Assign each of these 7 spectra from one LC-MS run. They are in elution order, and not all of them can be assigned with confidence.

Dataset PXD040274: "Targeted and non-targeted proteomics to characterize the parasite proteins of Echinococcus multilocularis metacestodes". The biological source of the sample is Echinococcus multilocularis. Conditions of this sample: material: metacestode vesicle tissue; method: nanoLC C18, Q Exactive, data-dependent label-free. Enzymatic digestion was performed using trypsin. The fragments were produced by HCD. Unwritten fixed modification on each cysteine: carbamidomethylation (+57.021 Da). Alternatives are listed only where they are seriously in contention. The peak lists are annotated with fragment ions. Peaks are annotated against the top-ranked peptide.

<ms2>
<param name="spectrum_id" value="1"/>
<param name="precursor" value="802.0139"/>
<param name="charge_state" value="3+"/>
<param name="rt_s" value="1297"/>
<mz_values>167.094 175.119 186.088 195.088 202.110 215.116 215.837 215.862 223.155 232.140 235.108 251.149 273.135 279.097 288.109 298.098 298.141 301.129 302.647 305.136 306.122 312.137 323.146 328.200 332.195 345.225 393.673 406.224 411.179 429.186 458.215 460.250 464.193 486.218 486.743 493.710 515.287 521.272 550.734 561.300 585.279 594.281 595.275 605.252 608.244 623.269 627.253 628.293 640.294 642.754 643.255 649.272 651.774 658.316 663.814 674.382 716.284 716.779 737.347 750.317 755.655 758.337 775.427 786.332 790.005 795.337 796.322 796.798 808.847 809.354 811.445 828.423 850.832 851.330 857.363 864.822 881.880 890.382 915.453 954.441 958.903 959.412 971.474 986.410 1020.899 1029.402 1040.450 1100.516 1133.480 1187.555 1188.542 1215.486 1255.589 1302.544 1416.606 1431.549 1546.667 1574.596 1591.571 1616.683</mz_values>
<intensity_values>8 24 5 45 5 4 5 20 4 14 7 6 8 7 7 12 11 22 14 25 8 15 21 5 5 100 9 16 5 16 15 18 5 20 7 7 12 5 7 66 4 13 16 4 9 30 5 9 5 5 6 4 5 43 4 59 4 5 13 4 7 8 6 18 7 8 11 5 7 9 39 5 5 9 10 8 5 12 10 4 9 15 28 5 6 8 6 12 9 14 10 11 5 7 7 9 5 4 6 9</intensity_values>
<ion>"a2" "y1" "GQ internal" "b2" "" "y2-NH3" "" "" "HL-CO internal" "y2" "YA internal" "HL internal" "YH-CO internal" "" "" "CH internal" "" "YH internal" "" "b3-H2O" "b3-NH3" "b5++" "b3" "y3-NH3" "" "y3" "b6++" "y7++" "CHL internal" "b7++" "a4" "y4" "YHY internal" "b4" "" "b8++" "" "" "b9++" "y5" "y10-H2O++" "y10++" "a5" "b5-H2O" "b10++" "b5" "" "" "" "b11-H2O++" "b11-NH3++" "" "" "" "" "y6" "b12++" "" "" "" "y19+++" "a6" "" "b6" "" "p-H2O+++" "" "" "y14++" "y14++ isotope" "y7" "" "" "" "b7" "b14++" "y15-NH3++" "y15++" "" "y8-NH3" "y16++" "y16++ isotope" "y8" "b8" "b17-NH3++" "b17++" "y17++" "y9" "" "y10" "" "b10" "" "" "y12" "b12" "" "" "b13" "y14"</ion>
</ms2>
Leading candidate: HGQYHYAENDSECHLTDLGR isolated at M+2
Chance of being right: 99%
Modified residues: only the fixed ones

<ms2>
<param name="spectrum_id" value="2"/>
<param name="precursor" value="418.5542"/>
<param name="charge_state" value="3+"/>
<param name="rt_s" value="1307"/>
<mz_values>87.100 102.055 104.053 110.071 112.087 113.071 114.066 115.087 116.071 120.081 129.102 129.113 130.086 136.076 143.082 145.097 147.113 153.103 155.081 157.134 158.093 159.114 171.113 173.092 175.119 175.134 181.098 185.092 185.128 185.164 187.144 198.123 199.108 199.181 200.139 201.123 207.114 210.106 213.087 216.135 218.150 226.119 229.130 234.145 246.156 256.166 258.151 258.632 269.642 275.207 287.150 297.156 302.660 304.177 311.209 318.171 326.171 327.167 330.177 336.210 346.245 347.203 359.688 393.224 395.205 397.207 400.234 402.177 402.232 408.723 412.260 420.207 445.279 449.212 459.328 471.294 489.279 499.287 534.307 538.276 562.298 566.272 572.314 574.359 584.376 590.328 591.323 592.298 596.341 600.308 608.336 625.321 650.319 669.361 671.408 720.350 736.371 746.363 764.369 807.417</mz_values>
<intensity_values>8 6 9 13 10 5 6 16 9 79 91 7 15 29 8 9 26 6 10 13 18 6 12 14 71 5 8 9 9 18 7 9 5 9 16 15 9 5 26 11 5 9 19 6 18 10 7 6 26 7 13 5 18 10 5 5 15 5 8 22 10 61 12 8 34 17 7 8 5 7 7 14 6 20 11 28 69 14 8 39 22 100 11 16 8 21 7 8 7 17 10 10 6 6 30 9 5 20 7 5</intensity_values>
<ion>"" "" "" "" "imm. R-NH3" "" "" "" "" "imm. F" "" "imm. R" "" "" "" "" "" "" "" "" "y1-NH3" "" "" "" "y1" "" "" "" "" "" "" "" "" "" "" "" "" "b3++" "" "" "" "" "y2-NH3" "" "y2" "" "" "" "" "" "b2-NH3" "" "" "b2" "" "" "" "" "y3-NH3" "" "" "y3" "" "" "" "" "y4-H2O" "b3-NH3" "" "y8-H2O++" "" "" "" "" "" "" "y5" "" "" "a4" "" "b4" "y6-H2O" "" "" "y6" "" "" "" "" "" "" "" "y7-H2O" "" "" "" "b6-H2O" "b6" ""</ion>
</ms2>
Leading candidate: FRDFPTAATAR isolated at M+1
Chance of being right: 99%
Modified residues: none

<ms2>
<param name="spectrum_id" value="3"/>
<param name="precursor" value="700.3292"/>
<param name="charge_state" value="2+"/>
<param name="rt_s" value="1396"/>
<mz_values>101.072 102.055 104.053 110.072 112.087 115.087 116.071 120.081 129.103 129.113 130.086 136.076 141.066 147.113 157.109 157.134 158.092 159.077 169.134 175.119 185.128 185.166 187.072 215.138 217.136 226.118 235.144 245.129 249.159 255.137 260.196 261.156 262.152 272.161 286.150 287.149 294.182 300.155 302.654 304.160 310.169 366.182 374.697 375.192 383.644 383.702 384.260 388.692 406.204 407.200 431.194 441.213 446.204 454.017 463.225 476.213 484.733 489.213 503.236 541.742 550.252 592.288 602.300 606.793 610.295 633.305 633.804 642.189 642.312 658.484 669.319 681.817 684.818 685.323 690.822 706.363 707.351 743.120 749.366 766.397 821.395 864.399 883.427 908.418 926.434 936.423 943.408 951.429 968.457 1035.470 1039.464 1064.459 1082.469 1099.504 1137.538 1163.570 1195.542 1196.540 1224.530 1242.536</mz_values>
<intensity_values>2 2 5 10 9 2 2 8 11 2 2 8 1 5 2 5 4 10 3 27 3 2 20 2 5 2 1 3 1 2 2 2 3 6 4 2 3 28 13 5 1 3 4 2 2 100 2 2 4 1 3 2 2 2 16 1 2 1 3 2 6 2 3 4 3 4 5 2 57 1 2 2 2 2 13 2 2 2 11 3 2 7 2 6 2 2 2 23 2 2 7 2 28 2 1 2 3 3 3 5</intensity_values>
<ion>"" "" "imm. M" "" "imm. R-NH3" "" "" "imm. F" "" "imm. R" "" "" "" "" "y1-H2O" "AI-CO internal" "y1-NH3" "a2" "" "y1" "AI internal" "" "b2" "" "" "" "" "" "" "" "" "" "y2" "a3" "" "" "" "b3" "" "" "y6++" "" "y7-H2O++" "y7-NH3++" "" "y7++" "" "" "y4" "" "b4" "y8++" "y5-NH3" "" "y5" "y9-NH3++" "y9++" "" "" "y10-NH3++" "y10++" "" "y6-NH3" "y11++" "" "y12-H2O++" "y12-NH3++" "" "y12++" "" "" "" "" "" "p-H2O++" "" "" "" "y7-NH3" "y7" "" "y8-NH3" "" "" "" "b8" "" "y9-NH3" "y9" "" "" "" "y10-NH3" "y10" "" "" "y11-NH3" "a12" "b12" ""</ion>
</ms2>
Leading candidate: DAIMSDFRGGSSR isolated at M+1
Chance of being right: 99%
Modified residues: none

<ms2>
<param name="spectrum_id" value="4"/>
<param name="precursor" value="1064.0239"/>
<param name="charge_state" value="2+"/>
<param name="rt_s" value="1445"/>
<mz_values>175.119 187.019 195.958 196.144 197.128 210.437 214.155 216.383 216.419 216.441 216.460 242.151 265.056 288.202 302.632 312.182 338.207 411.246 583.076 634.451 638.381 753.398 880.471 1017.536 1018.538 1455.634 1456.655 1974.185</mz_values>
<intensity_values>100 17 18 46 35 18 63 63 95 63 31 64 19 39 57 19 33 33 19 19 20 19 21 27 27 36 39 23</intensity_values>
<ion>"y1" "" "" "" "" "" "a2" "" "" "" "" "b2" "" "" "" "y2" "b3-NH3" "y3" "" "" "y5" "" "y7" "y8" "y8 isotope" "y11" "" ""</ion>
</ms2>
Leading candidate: QILESVN(+0.98)YCHQNNIVHR isolated at M+2
Chance of being right: 50%
Competing matches: QILESVNYCHQNNIVHR isolated at M+3 (30%); QILESVNYCHQN(+0.98)NIVHR isolated at M+2 (10%)

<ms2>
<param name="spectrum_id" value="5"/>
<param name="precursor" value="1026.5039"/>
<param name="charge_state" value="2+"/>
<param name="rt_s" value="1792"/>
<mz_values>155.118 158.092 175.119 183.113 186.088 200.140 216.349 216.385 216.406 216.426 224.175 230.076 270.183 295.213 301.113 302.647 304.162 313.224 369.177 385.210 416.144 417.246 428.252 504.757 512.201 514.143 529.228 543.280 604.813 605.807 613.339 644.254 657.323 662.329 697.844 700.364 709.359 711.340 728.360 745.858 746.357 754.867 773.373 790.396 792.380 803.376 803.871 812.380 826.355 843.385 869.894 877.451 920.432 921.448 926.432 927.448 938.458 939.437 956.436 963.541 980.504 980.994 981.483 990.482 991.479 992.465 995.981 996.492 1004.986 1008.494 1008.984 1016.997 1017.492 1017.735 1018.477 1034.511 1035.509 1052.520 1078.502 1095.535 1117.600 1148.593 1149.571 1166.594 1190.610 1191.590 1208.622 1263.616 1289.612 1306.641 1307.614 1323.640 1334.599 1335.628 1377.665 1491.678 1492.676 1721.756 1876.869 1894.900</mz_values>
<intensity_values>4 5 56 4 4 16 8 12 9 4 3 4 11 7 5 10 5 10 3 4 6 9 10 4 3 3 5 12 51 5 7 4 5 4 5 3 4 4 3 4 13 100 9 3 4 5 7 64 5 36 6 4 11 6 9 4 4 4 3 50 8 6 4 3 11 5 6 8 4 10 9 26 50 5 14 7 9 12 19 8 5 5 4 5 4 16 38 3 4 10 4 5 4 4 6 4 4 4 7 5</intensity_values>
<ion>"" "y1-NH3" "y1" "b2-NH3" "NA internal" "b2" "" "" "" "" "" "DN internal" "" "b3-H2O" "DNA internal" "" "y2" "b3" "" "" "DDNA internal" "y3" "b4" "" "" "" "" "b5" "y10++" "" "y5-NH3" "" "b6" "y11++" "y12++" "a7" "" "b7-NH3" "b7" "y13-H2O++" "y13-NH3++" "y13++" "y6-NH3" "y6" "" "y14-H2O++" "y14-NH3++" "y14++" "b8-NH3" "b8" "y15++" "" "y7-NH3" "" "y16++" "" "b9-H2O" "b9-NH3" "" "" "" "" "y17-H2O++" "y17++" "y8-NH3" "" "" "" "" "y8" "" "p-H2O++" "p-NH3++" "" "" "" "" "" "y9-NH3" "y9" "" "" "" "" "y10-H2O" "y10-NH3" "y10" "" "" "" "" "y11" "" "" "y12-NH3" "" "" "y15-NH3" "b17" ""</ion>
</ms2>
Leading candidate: AKLDDNADLSAFCGRLER isolated at M+1
Chance of being right: 99%
Modified residues: only the fixed ones

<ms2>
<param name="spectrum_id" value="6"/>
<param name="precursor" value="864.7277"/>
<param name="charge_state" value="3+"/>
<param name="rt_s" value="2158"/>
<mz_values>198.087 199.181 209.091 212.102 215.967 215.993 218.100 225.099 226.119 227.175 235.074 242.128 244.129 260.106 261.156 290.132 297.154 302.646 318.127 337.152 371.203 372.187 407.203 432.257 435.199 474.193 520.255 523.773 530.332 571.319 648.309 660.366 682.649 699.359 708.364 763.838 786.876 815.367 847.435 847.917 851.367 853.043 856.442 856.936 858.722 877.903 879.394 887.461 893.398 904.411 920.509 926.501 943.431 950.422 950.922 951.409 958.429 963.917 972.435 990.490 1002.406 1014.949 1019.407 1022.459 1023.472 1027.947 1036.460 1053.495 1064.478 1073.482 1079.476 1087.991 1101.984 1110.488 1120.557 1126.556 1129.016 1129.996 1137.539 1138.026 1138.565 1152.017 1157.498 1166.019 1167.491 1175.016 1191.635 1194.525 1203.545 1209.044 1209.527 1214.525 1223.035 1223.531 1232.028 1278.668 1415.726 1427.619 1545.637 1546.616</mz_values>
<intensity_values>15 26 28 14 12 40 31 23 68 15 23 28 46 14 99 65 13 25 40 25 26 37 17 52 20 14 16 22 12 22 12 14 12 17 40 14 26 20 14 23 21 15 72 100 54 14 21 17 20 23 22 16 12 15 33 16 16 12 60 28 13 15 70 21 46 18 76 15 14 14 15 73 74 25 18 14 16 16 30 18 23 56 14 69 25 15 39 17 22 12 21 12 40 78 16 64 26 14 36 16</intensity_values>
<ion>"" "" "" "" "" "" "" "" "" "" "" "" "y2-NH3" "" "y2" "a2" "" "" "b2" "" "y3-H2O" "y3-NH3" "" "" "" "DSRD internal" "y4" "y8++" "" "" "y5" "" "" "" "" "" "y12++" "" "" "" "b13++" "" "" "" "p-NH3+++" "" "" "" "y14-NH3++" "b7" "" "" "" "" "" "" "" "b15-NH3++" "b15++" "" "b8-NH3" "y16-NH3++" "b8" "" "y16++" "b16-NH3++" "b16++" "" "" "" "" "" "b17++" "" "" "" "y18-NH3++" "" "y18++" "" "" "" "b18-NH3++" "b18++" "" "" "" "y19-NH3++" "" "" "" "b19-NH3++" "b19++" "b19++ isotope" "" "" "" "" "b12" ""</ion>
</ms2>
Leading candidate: WMIDSRDDYTFDRLEQMQNK isolated at M+1
Chance of being right: 99%
Modified residues: none

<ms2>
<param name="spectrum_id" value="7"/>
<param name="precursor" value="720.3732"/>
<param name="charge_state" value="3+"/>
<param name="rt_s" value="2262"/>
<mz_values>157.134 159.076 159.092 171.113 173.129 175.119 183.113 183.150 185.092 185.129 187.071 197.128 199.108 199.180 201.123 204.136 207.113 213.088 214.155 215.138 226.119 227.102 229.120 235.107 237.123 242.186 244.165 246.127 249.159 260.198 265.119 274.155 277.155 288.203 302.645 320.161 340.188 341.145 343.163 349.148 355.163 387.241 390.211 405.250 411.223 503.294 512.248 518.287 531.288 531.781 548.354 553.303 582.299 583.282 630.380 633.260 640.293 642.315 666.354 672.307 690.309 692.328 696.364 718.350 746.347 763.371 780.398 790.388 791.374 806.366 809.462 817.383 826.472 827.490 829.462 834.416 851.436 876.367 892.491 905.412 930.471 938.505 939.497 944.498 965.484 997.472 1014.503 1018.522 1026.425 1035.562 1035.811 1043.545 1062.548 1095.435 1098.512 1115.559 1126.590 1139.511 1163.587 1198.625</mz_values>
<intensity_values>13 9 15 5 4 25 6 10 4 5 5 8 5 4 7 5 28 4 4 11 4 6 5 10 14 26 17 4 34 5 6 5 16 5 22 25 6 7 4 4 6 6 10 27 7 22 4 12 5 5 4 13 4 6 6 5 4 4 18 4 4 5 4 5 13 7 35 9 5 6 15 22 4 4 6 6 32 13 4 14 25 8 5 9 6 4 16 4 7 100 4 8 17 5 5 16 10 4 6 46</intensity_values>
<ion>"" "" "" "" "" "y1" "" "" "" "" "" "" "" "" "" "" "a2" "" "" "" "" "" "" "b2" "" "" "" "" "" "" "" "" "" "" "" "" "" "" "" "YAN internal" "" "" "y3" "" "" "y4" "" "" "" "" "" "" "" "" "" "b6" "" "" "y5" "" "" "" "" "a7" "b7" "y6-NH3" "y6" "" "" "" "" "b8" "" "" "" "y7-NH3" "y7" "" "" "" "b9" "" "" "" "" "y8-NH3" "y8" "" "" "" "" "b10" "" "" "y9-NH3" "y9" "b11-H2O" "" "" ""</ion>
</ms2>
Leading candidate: AYSSSHLALITYANYLNTR isolated at M+1
Chance of being right: 99%
Modified residues: none